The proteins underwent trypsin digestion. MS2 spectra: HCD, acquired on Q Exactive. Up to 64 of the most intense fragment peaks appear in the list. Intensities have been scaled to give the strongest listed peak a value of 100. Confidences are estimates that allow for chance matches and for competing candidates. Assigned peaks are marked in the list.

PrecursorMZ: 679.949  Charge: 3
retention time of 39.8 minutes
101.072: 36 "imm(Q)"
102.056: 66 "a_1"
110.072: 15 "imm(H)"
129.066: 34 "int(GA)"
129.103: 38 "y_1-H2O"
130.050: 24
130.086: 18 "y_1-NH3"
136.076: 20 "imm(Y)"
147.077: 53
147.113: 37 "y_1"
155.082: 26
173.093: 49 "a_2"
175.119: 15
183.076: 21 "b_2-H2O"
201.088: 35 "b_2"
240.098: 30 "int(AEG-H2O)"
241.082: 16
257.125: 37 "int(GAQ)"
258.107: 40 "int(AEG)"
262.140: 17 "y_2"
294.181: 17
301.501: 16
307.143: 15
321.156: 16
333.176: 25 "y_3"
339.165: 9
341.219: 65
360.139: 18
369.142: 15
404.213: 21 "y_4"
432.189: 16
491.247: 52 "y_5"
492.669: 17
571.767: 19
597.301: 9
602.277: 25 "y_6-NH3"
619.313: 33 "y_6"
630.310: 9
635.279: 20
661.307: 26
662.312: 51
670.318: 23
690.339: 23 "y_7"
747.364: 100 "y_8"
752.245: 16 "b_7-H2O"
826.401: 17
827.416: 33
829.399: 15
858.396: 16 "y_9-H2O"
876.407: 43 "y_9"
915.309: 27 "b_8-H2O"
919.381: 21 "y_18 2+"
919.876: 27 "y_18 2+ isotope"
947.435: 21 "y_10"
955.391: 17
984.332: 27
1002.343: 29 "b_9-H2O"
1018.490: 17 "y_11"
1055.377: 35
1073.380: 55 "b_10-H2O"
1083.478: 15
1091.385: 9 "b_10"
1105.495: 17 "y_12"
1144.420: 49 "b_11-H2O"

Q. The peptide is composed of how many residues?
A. Its length is 20 residues.

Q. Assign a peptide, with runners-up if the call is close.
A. EADSDDHYSAAEGAQSAADK (confidence 99%)

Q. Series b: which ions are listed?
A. b2 and b10.